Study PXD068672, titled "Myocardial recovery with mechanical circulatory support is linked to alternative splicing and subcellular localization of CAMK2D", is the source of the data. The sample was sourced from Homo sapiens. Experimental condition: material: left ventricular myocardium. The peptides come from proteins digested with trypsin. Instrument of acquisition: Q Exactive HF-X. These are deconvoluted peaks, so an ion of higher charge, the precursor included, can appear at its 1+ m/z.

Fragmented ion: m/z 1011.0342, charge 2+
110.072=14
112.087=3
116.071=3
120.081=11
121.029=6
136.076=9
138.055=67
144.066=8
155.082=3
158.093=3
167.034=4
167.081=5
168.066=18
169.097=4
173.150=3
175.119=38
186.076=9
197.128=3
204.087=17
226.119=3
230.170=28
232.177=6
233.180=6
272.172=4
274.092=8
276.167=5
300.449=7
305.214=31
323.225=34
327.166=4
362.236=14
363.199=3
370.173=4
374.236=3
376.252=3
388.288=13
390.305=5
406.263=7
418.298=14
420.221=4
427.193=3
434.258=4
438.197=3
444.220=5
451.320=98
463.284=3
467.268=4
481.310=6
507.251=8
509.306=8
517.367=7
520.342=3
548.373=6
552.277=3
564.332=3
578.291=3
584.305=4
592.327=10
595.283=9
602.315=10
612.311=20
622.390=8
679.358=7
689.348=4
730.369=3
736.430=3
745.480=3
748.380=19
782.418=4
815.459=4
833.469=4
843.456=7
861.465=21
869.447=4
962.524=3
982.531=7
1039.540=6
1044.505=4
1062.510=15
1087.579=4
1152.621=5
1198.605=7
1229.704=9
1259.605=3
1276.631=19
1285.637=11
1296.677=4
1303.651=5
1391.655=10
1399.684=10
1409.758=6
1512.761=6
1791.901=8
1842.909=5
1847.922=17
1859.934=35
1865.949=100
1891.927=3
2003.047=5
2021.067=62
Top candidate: (tmtpro)-GFLNSSELSGLPAGPDR - 0.99
Mass error: -0.6 ppm | Share of listed intensity explained: 27% | Bond coverage: 12 of 16 | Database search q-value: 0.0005 | Protein match: Elongation factor Ts, mitochondrial (TSFM, P43897) | Residues: 162-178 | Taxon: Homo sapiens | Residues whose order the peaks leave open: S6-E7, P12-A13, G14-D16
Peaks accounted for:
Imm-R-NH3: 112.09
Imm-F: 120.08
y(1)-NH3: 158.09
y(1): 175.12
intact tag: 305.21
b(1): 362.24
y(3)-NH3: 370.17
y(4)-NH3: 427.19
y(4): 444.22
a(2): 481.31
b(2): 509.31
y(6)-NH3: 595.28
y(6): 612.31
b(3): 622.39
b(4): 736.43
y(8): 782.42
y(9): 869.45
y(10): 982.53
b(7): 1039.54
b(8): 1152.62
y(12): 1198.61
y(13): 1285.64
b(10): 1296.68
y(14): 1399.68
b(11): 1409.76
y(15): 1512.76
precursor: 2021.07